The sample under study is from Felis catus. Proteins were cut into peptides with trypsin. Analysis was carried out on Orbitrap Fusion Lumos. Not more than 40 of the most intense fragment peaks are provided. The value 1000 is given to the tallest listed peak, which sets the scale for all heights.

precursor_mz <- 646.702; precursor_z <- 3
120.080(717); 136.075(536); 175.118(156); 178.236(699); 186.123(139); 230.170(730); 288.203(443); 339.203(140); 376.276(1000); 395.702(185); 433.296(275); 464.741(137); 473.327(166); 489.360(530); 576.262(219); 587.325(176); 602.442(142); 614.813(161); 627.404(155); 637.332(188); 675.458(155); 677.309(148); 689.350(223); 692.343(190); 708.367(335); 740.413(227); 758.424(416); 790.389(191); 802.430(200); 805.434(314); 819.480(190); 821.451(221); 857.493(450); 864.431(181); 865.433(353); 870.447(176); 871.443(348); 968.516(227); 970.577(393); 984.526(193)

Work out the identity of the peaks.
175.118 y1; 288.203 y2; 637.332 y5; 708.367 y6; 821.451 y7; 968.516 y8; 758.424 b5; 857.493 b6; 970.577 b7; 740.413 b5-H2O; 120.080 imm. F; 136.075 imm. Y; 230.170 whole tag

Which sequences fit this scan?
[+229.1629]-LVNDSVLFLAAYDLR, 99%

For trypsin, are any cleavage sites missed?
Count: 0.